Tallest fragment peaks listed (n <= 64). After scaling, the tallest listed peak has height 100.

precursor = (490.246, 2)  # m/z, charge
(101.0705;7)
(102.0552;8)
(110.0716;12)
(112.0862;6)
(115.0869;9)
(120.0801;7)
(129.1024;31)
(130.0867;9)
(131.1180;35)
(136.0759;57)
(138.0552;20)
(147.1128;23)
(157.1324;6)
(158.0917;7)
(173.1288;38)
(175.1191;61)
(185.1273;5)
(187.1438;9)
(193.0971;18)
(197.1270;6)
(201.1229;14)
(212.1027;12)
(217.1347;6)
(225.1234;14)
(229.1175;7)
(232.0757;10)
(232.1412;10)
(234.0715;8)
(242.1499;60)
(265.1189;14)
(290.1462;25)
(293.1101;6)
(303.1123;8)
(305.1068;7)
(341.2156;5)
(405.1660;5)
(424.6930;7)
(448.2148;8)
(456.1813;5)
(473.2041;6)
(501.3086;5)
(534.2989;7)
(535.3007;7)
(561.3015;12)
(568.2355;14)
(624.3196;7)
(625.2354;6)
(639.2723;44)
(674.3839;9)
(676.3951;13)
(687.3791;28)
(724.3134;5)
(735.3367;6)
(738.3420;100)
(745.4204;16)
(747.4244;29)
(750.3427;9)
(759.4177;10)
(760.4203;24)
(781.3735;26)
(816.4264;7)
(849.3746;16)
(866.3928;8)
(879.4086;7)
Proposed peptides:
1. LQVAYDDR (very strong)
Modifications: none | Chemical formula: C42H66N12O15 | Explained intensity: 42% | Backbone bonds with an ion: 7 of 7 | Measured neutral mass: 978.477 Da | Residues whose order the peaks leave open: none
Explained peaks: y1 +R = 175.12, y2 +D = 290.15, y3 +D = 405.17, y4 +Y = 568.24, y5 +A = 639.27, y6 +V = 738.34, y7 +Q = 866.39, b2 +LQ = 242.15, b3 +V = 341.22, y1-NH3 = 158.09, y7-NH3 = 849.37, y7-H2O 2+ = 424.69, b2-NH3 = 225.12, Q immonium = 101.07, R-NH3 immonium = 112.09, Y immonium = 136.08
Looks chimeric with: AC[Carbamidomethyl]ALITDGR (2+), giving b2 = 232.08, y2 = 232.14, b3 = 303.11, y4 = 448.21, y5 = 561.30, y6 = 674.38, y7 = 745.42

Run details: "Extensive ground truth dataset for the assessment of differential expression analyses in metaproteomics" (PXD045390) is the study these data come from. The digest was prepared with trypsin. Acquisition details: instrument Orbitrap Exploris 480, fragmentation HCD.